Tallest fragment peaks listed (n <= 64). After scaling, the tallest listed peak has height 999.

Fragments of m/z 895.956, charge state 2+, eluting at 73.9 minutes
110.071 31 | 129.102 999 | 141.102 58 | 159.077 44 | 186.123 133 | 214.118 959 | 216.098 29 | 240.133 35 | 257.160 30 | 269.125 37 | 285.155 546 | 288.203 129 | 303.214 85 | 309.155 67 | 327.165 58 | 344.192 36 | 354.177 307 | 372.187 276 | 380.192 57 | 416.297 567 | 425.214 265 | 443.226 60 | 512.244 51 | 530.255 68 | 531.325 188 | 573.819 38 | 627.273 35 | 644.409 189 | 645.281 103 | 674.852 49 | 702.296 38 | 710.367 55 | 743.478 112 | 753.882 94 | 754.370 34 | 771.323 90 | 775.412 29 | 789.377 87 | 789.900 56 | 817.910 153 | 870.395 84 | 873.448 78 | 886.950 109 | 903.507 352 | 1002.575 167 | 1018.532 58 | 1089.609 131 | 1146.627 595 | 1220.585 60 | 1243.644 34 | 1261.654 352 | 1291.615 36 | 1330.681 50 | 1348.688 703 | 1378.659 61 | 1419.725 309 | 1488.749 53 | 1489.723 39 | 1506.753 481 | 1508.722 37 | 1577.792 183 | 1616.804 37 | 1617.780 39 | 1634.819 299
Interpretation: (+57.02)-VGASASDGSVC(+57.02)VLDLRK
Chance of being right: 85%
Could also be: none of these 15%
Calculated monoisotopic mass: 1789.8992 Da | Intensity explained: 90% | Backbone bonds with an ion: 15 of 16 | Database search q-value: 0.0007 | Order taken from the database: R16-K17
Annotation:
a1: 129.102
int AS: 159.077
a2: 186.123
b2: 214.118
int GAS: 216.098
a3: 257.160
b3: 285.155
y2: 303.214
a4: 344.192
b4-18: 354.177
b4: 372.187
y3: 416.297
b5-18: 425.214
b5: 443.226
b6-18: 512.244
b6: 530.255
y4: 531.325
y10^2+: 573.819
b7-18: 627.273
y5: 644.409
b7: 645.281
y12^2+: 674.852
y13^2+: 710.367
y6: 743.478
y14^2+: 753.882
b9-18: 771.323
y16^2+: 817.910
b10-18: 870.395
p-18^2+: 886.950
y7: 903.507
y8: 1002.575
y9: 1089.609
y10: 1146.627
y11-18: 1243.644
y11: 1261.654
y12-18: 1330.681
y12: 1348.688
y13: 1419.725
y14-18: 1488.749
y14-17: 1489.723
y14: 1506.753
y15: 1577.792
y16-18: 1616.804
y16-17: 1617.780
y16: 1634.819

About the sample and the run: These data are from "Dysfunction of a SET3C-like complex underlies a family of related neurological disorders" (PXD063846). Origin (species): Mus musculus. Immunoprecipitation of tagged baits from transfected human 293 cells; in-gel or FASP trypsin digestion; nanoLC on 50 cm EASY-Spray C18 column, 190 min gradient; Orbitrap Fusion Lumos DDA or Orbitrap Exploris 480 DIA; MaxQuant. Recorded for this sample: strain: Flp-In T-REx 293; material: cells; genotype: TBLR1 knockout; treatment: bait: wild-type TBLR1-mCherry. Cleaved with trypsin. Frag. method: HCD.